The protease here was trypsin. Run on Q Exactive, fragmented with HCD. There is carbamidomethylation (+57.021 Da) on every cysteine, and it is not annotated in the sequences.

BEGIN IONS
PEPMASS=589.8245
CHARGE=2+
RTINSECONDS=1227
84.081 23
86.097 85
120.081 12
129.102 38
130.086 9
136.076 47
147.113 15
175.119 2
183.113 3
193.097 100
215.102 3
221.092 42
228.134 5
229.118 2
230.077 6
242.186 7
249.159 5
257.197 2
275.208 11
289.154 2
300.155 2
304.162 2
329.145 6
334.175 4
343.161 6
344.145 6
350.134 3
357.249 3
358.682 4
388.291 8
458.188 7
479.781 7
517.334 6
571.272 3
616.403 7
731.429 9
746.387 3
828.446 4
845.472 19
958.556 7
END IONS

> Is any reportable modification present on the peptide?
The answer is no.

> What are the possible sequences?
GYLNDVELKK
P(correct): 99%
Also possible: nothing close

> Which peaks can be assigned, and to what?
84.081,imm K-NH3
86.097,imm L/I
129.102,y1-H2O+
130.086,y1-NH3+
136.076,imm Y
147.113,y1+
193.097,a2+
215.102,DV internal
221.092,b2+
228.134,LN internal
229.118,VE internal
230.077,ND internal
242.186,LK internal
257.197,y2-H2O+
275.208,y2+
329.145,NDV internal
334.175,b3+
343.161,LND internal
344.145,DVE internal
388.291,y3+
458.188,NDVE internal
479.781,y8++
517.334,y4+
616.403,y5+
731.429,y6+
828.446,y7-NH3+
845.472,y7+
958.556,y8+